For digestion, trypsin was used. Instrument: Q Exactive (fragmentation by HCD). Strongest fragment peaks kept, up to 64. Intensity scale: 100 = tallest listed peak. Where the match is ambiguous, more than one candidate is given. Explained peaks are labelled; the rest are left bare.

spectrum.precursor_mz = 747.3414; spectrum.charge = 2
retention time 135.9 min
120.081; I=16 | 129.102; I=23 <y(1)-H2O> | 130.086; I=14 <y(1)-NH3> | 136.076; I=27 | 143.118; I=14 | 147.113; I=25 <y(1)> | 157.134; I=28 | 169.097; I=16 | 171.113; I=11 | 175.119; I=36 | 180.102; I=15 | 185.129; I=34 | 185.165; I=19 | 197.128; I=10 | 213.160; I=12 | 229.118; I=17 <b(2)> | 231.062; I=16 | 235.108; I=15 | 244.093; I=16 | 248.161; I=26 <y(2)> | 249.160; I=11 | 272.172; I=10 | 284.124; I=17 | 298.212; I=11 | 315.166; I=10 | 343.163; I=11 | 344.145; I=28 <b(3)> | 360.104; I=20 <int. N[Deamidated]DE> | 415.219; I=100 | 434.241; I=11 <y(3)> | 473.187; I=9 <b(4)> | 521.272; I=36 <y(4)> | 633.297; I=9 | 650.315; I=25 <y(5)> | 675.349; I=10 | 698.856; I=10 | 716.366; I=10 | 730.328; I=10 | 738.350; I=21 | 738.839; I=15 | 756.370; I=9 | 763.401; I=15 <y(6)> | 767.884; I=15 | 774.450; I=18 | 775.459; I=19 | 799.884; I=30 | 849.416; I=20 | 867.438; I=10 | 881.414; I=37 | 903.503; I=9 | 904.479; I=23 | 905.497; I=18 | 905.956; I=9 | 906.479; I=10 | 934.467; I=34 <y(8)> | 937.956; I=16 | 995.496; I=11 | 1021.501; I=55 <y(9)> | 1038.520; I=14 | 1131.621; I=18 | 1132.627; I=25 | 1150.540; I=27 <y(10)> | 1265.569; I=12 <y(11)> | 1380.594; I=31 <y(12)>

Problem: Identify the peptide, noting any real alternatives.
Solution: LN[Deamidated]DESGNLESWTK
Confidence: very high

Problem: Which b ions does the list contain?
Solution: b2, b3 and b4.

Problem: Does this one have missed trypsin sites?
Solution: Count: 0.